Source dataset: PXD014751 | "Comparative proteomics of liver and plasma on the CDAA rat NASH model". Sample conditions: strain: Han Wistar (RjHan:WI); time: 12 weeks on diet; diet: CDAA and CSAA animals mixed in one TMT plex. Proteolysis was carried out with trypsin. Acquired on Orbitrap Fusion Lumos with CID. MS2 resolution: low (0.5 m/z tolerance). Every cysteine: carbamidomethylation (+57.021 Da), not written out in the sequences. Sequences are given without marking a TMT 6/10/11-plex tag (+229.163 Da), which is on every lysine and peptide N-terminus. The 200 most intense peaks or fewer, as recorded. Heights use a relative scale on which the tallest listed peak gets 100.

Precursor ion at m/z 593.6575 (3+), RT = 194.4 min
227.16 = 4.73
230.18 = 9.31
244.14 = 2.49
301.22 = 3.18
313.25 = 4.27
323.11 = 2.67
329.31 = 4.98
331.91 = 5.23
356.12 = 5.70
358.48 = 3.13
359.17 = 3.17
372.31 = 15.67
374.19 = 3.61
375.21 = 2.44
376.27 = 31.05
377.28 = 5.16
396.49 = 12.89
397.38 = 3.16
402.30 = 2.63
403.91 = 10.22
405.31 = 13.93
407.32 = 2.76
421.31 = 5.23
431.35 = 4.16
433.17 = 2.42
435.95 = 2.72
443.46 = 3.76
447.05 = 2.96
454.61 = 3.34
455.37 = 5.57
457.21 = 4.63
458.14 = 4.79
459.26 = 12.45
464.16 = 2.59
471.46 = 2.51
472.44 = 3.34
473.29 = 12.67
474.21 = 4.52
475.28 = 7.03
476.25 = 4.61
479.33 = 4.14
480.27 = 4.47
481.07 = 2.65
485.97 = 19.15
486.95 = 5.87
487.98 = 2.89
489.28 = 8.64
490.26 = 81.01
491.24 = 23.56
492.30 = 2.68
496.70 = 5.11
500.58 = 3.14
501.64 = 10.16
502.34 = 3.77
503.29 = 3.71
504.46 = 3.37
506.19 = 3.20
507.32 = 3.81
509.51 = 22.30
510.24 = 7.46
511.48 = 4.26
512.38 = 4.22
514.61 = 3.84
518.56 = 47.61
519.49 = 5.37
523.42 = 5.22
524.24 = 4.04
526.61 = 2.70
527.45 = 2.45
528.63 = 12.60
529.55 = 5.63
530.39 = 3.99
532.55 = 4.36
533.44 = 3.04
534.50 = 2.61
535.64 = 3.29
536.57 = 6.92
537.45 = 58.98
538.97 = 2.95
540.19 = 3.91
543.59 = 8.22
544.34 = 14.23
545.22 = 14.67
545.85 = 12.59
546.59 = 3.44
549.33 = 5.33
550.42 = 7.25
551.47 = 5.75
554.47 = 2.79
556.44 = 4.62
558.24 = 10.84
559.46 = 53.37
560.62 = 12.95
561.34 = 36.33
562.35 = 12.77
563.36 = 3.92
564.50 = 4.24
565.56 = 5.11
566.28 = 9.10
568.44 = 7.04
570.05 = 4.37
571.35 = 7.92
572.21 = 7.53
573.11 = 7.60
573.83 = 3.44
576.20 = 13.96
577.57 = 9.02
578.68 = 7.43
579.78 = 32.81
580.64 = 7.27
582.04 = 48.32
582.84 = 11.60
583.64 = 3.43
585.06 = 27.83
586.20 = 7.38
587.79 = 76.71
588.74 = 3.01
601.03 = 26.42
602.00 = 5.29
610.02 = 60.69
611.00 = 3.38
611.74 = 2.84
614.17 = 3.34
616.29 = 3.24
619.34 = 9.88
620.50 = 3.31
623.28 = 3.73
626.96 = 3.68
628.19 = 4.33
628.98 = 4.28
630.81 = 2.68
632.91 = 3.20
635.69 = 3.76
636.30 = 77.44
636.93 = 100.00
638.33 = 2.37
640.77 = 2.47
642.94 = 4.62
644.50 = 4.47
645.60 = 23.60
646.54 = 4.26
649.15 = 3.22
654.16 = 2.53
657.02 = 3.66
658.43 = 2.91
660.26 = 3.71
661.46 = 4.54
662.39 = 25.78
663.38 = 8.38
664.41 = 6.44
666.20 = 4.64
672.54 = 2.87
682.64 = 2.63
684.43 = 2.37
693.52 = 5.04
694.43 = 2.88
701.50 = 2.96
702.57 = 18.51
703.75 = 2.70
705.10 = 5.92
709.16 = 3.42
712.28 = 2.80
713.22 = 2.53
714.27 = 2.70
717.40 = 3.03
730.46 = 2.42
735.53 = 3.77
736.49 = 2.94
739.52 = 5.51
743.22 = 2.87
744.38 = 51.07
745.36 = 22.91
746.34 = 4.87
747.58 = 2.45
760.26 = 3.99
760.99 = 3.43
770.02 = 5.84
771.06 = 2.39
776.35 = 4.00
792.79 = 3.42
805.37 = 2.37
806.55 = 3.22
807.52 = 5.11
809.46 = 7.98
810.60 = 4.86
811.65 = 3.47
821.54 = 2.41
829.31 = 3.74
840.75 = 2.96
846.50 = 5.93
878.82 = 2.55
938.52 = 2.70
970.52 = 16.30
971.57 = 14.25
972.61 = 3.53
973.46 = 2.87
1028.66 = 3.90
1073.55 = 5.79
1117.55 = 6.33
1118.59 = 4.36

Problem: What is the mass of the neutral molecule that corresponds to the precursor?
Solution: Using (m/z − 1.00728) × 3, the mass is 1777.951 Da.

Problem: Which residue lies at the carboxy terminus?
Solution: K, lysine.

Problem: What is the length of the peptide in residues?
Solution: Residue count: 11.

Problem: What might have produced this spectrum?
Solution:
1) AAWWPEFTANK | secure

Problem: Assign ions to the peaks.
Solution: b(1)+ at 301.22; b(2)+ at 372.31; y(1)+ at 376.27; y(1)+ iso1 at 377.28; y(5)++ at 405.31; y(2)-NH3+ at 473.29; y(2)-NH3+ iso1 at 474.21; b(6)++ at 485.97; y(2)+ at 490.26; y(2)+ iso1 at 491.24; y(7)++ at 518.56; y(3)-NH3+ at 544.34; b(3)+ at 558.24; b(7)++ at 559.46; y(3)+ at 561.34; y(3)+ iso1 at 562.35; prec-H2O+++ at 587.79; b(8)-H2O++ at 601.03; b(8)++ at 610.02; b(9)-H2O++ at 636.30; b(9)++ at 645.60; y(4)+ at 662.39; y(4)+ iso1 at 663.38; b(10)++ at 702.57; b(4)+ at 744.38; b(4)+ iso1 at 745.36; y(5)+ at 809.46; y(5)+ iso1 at 810.60; y(6)+ at 938.52; b(6)+ at 970.52; b(7)+ at 1117.55; b(7)+ iso1 at 1118.59

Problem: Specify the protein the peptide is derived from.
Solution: Peroxisomal acyl-coenzyme A oxidase 3 (Acox3, Q63448), residues 680 to 690.

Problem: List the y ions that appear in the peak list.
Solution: y1, y2, y3, y4, y5, y6 and y7.

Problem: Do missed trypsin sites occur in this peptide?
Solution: There are none.

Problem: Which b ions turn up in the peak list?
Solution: b1, b2, b3, b4, b6, b7, b8, b9 and b10.